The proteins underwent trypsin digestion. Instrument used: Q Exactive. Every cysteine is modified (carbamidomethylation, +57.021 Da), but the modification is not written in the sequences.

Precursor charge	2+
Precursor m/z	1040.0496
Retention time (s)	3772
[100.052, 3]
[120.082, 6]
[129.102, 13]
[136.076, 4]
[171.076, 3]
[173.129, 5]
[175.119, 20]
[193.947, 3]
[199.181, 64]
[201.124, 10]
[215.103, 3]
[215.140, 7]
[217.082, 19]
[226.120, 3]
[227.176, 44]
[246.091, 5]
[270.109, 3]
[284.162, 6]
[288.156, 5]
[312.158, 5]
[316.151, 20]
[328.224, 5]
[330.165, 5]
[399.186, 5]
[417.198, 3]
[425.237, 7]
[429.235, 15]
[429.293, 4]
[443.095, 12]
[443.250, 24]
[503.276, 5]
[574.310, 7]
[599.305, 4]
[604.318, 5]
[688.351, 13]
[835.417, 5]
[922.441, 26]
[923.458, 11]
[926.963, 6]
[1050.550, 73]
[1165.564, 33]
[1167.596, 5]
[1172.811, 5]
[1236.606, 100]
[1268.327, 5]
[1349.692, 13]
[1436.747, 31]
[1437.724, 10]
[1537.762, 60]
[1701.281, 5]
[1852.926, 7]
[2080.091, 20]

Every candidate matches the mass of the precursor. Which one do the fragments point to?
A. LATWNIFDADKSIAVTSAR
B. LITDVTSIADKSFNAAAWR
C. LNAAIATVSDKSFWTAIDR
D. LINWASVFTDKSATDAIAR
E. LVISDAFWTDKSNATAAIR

Pick B, LITDVTSIADKSFNAAAWR. Compare the matched b and y ions: 1 for A, 17 for B, 1 for C, 4 for D and 2 for E.

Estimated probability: 99%
Identified fragments: [(120.082, "imm. F"), (173.129, "int VT-CO"), (175.119, "y1"), (199.181, "a2"), (201.124, "int VT"), (215.103, "int DV"), (215.140, "int IT"), (217.082, "int TD"), (227.176, "b2"), (288.156, "int VTS"), (312.158, "int ITD-H2O"), (316.151, "int TDV"), (328.224, "b3"), (330.165, "int ITD"), (417.198, "int TDVT"), (425.237, "b4-H2O"), (429.235, "int ITDV"), (443.250, "b4"), (503.276, "y4"), (574.310, "y5"), (688.351, "y6"), (835.417, "y7"), (922.441, "y8"), (926.963, "y17++"), (1050.550, "y9"), (1165.564, "y10"), (1236.606, "y11"), (1349.692, "y12"), (1436.747, "y13"), (1537.762, "y14"), (1852.926, "y17")]